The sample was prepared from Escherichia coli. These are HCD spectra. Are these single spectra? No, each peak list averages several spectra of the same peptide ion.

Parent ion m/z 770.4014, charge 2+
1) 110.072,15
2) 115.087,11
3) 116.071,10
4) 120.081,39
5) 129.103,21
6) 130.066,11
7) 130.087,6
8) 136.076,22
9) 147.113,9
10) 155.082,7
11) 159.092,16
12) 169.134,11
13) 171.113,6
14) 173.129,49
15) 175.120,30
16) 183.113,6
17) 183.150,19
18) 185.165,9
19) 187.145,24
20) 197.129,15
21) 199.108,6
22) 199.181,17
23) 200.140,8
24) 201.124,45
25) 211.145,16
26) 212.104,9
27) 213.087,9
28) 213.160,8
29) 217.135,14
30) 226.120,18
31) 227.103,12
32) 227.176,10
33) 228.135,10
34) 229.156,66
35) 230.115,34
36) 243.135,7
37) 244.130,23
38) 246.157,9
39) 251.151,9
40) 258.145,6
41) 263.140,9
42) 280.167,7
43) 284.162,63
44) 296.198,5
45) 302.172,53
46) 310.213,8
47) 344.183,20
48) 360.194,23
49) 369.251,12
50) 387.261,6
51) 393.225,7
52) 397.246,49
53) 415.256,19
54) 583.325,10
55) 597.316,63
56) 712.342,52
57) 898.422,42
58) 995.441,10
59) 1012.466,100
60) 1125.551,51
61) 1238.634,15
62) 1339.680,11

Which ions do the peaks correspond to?
175.120  y1
246.157  y2
393.225  y3
597.316  y5
712.342  y6
898.422  y7
1012.466  y8
1125.551  y9
1238.634  y10
1339.680  y11
201.124  b2
302.172  b3
415.256  b4
995.441  y8-NH3
183.113  b2-H2O
284.162  b3-H2O
397.246  b4-H2O
173.129  a2
387.261  a4
199.181  internal LI-CO
200.140  internal IN-CO
227.176  internal LI
228.135  internal IN
120.081  immonium F
159.092  immonium W

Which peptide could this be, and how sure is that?
1. SLTLINWN(+0.98)GFFAR (99%)